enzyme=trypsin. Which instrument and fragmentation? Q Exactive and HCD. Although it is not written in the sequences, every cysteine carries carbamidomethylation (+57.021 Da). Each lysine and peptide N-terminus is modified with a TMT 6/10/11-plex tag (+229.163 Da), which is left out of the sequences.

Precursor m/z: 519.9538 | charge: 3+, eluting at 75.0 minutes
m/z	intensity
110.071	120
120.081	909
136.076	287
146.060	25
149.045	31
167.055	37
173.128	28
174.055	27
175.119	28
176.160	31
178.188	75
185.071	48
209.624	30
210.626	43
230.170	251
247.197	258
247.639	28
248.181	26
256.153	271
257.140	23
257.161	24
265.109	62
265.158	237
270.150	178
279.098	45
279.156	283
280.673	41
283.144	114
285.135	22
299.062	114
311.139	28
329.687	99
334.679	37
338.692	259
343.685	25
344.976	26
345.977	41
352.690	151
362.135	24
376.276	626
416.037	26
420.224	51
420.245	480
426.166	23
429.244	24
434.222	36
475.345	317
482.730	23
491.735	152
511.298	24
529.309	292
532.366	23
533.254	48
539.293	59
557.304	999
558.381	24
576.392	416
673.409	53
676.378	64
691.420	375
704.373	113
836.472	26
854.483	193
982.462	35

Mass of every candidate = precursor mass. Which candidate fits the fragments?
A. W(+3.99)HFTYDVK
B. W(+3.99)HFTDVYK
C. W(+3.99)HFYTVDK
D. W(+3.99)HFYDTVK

Option D, W(+3.99)HFYDTVK. Tally of matched b and y ions: 8 for A, 7 for B, 9 for C and 13 for D.

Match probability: 0.90
Peak identities: 110.07 -> imm. H; 120.08 -> imm. F; 136.08 -> imm. Y; 230.17 -> whole tag; 257.14 -> internal-HF-CO; 270.15 -> b2-H2O++; 279.10 -> internal-YD; 279.16 -> b2++; 283.14 -> internal-FY-CO; 285.14 -> internal-HF; 311.14 -> internal-FY; 343.69 -> b3-H2O++; 352.69 -> b3++; 376.28 -> y1; 420.25 -> b1; 426.17 -> internal-FYD; 434.22 -> b4++; 475.35 -> y2; 482.73 -> b5-H2O++; 491.74 -> b5++; 529.31 -> a2; 533.25 -> b6-H2O++; 539.29 -> b2-H2O; 557.30 -> b2; 558.38 -> y3-H2O; 576.39 -> y3; 673.41 -> y4-H2O; 676.38 -> a3; 691.42 -> y4; 704.37 -> b3; 836.47 -> y5-H2O; 854.48 -> y5; 982.46 -> b5